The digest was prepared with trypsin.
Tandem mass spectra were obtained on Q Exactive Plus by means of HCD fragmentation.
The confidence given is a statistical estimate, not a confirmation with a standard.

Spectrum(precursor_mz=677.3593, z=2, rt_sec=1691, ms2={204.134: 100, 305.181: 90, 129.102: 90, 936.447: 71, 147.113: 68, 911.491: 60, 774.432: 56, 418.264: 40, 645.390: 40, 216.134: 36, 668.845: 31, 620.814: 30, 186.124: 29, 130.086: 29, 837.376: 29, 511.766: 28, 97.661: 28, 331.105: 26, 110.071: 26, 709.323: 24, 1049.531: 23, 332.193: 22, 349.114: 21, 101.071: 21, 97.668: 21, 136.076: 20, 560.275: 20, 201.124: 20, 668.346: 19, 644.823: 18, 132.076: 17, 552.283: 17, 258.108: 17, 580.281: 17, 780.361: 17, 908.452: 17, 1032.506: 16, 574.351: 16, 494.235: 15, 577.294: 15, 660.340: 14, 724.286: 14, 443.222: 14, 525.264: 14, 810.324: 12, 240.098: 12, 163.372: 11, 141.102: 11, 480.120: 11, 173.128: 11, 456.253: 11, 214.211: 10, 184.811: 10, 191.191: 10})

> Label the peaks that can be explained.
204.13 y2
305.18 y3
129.10 y1-H2O
936.45 b9
147.11 y1
911.49 y9
774.43 y8
418.26 y4
645.39 y7
668.85 parent-NH3^2
620.81 y12^2
186.12 y2-H2O
130.09 y1-NH3
837.38 b8
511.77 y10-NH3^2
110.07 immonium H
709.32 b6
1049.53 b10
101.07 immonium Q
201.12 b2
668.35 parent-H2O^2
552.28 a5
258.11 internal EAG
580.28 b5
780.36 b7
908.45 a9
1032.51 b10-NH3
574.35 y6
577.29 y11^2
443.22 b4
525.26 b10^2
240.10 internal EAG-H2O
173.13 a2
456.25 y9^2

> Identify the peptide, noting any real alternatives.
1) LSNQHEAGVLTGK | almost certain, 99%

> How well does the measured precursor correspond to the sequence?
The m/z should be 677.3597 in theory, so the error is -0.6 ppm.

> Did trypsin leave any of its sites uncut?
No.

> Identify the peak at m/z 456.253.
m/z 456.253 corresponds to y9^2, i.e. the last 9 residues (HEAGVLTGK), charge 2+.